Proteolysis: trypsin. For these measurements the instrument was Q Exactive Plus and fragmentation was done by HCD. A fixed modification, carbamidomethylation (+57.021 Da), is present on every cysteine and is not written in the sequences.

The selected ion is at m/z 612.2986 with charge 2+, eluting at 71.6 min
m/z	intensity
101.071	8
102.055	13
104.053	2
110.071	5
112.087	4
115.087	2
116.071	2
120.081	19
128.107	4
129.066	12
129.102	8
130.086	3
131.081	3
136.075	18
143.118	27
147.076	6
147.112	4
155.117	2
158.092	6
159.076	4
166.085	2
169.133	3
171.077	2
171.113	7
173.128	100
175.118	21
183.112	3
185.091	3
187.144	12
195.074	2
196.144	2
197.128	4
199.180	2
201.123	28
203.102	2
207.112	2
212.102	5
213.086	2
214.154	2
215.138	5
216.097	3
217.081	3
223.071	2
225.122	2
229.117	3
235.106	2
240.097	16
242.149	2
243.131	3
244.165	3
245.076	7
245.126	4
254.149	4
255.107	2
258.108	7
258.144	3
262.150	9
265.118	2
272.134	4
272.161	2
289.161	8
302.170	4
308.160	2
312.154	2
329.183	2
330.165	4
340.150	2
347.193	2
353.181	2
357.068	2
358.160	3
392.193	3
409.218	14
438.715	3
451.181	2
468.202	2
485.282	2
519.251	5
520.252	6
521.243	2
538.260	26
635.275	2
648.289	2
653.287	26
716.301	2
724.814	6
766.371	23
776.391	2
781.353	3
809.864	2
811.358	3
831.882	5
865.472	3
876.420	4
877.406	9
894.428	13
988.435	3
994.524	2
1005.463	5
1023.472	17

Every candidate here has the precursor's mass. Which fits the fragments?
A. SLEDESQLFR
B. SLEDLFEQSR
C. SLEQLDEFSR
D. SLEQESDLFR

C
b and y ion matches: 5 for A, 7 for B, 10 for C and 6 for D.

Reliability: 99%
Ion assignments: imm. Q 101.071, imm. E 102.055, imm. R-NH3 112.087, imm. F 120.081, y1-NH3 158.092, a2 173.128, y1 175.118, b2-H2O 183.112, b2 201.123, int. FS-CO 207.112, int. QL-CO 214.154, int. LE-CO 215.138, int. DE-CO 217.081, int. LE-H2O 225.122, int. LD 229.117, int. FS 235.106, int. EQ-H2O 240.097, int. QL 242.149, int. LE 243.131, int. DE 245.076, y2-NH3 245.126, int. EQ 258.108, y2 262.150, a3 302.170, b3-H2O 312.154, b3 330.165, int. LDE-H2O 340.150, int. LDE 358.160, y3-NH3 392.193, y3 409.218, y7-H2O++ 438.715, y4-H2O 520.252, y4 538.260, y5-H2O 635.275, y5 653.287, y6 766.371, y7-H2O 876.420, y7-NH3 877.406, y7 894.428, y8-H2O 1005.463, y8 1023.472